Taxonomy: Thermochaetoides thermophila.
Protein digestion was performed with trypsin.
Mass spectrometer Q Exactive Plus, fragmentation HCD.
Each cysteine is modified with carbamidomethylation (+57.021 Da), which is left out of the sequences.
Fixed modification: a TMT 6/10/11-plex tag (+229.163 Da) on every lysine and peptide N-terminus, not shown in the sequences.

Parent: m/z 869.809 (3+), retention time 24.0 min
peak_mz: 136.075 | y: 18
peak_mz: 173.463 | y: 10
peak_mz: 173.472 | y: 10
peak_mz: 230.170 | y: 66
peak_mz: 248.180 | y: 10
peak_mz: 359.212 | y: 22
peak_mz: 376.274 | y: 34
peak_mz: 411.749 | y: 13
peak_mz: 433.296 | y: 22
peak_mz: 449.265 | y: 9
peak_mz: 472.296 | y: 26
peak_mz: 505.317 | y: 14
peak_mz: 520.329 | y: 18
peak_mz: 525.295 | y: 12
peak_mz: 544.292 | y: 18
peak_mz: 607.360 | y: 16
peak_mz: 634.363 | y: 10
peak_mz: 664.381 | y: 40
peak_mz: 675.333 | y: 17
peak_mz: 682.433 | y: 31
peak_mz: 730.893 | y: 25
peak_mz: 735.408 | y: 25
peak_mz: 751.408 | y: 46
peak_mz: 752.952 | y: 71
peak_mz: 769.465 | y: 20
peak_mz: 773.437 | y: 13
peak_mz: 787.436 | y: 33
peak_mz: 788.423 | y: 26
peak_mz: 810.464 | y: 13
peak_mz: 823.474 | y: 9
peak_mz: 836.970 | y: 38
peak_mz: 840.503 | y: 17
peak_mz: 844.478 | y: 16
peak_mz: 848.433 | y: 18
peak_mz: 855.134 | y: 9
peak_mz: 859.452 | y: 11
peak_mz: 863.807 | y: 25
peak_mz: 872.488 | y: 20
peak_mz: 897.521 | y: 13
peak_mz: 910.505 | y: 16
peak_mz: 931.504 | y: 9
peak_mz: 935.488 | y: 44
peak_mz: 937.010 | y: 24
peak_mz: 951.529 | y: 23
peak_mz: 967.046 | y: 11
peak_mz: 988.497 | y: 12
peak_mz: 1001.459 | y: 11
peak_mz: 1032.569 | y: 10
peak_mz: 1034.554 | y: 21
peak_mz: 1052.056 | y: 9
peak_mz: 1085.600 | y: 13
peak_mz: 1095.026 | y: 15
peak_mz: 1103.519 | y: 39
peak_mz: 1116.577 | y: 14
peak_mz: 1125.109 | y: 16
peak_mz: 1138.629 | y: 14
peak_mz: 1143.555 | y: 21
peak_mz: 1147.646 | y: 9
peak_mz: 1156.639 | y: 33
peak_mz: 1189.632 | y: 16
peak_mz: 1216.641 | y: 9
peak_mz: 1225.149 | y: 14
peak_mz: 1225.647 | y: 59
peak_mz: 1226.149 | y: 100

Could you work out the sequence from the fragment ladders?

Precursor record: m/z 869.809 | charge 3+ | neutral mass 2606.405 Da.

y series, C-terminal end first, starting from the mass of water plus a proton (19.018):
y1 376.274: +357.256 = K(+229.16)
y2 505.317: +129.043 = E
y3 634.363: +129.046 = E
y4 735.408: +101.045 = T
y6 935.488: +200.080 = maybe A + E; order not shown
y7 1034.554: +99.066 = V
y8 1147.646: +113.092 = L/I
From the final y ion to the whole peptide (MH+): 1459.77 = an open gap

b series, N-terminal end first, starting from the mass of a proton (1.007):
b1 359.212: +358.205 = E with the terminal +229.16
b3 544.292: +185.080 = maybe A + N, or G + Q; order not shown
b4 675.333: +131.041 = M
b5 788.423: +113.090 = L/I
b6 859.452: +71.029 = A
b7 988.497: +129.045 = E
b8 1103.519: +115.022 = D

Across the two ladders, b 1103.519 to the complement of y 1147.646: 357.25 = K(+229.16)

These singly charged ions give only part of the sequence: E[gap 185.080]MLAEDKLV[gap 200.080]TEEK. Mass does not tell L from I, so L stands for either.

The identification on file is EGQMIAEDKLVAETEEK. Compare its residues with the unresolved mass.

GQ accounts for the 185.080 gap (calc. 185.080).
AE accounts for the 200.080 gap (calc. 200.080).
Its calculated mass is 2606.408 Da, and the precursor gives 2606.405.

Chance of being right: 99%
Assigned peaks: 230.170 is cleaved tag, 359.212 is b1, 376.274 is y1, 505.317 is y2, 544.292 is b3, 634.363 is y3, 675.333 is b4, 730.893 is b9^2+, 735.408 is y4, 752.952 is y9^2+, 787.436 is b10^2+, 788.423 is b5, 810.464 is y10^2+, 836.970 is b11^2+, 859.452 is b6, 863.807 is parent-18^3+, 872.488 is b12^2+, 910.505 is y12^2+, 935.488 is y6, 937.010 is b13^2+, 967.046 is y13^2+, 988.497 is b7, 1032.569 is y14^2+, 1034.554 is y7, 1052.056 is b15^2+, 1103.519 is b8, 1116.577 is b16^2+, 1125.109 is y16^2+, 1147.646 is y8